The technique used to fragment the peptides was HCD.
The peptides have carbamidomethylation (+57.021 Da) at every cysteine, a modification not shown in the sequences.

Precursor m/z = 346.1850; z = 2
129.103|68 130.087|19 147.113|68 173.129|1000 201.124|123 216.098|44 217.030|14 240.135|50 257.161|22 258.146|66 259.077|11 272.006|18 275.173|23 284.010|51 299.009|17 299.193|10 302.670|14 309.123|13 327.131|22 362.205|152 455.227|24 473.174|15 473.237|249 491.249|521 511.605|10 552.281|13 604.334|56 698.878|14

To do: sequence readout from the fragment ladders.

With a charge of 2+, the precursor at m/z 346.1850 amounts to 690.355 Da as a neutral molecule.

Reading the y ions from the C-terminus, with water plus a proton (19.018) as the start:
y1 147.113: +128.095 = K
y2 275.173: +128.060 = Q
y3 362.205: +87.032 = S
y4 491.249: +129.044 = E
y5 604.334: +113.085 = L/I
What remains between the final y ion and the whole peptide (MH+)? 87.03 = S

Sequence matched: SLESQK (theoretical mass 690.355 Da). The steps do not tell L from I, so the letters chosen there are not shown by the ladders.

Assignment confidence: 99%
Peak labels: 147.113 is y_1, 275.173 is y_2, 362.205 is y_3, 491.249 is y_4, 604.334 is y_5, 302.670 is y_5++, 201.124 is b_2, 129.103 is y_1-H2O, 130.087 is y_1-NH3, 257.161 is y_2-H2O, 258.146 is y_2-NH3, 473.237 is y_4-H2O, 173.129 is a_2, 216.098 is internal SQ